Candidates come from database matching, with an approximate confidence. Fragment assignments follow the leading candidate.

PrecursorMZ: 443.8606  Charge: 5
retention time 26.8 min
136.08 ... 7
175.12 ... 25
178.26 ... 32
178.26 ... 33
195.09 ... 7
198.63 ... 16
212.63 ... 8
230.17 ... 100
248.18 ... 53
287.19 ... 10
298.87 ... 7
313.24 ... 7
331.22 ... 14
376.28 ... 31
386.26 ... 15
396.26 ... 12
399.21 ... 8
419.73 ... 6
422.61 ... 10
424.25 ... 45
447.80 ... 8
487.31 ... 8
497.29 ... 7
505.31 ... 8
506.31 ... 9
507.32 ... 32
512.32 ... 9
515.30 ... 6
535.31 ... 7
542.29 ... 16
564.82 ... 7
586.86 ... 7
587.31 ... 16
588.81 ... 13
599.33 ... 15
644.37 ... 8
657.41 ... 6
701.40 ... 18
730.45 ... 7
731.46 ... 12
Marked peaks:
376.28  y1 +K[+229.1629]
507.32  y2 +M
644.37  y3 +H
701.40  y4 +G
419.73  y5++ +H
287.19  b1 +[+229.1629]-G
424.25  b2 +H
212.63  b2++
447.80  b4++ +IK[+229.1629]
298.87  b4+++
512.32  b5++ +E
396.26  a2
230.17  whole tag
Suggested sequence: [+229.1629]-GHIK[+229.1629]EPVGTHGHMK[+229.1629] (0.99)
Formula: C90[13C]12H166N25[15N]3O24S | Calculated monoisotopic mass: 2214.2664 Da | Explained intensity: 44% | Bonds covered: 9 of 13 | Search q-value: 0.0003 | Observed mass: 2214.267 Da | Order taken from the database: I3-K4, P6-T9

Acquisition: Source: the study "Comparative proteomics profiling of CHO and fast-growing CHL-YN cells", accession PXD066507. Organism(s): Cricetulus griseus. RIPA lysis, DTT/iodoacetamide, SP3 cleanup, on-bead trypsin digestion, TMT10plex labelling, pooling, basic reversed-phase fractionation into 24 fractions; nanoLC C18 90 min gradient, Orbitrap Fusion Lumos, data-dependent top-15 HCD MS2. The proteins had been digested by trypsin. Instrument used: Orbitrap Fusion Lumos. Fragmentation used: HCD.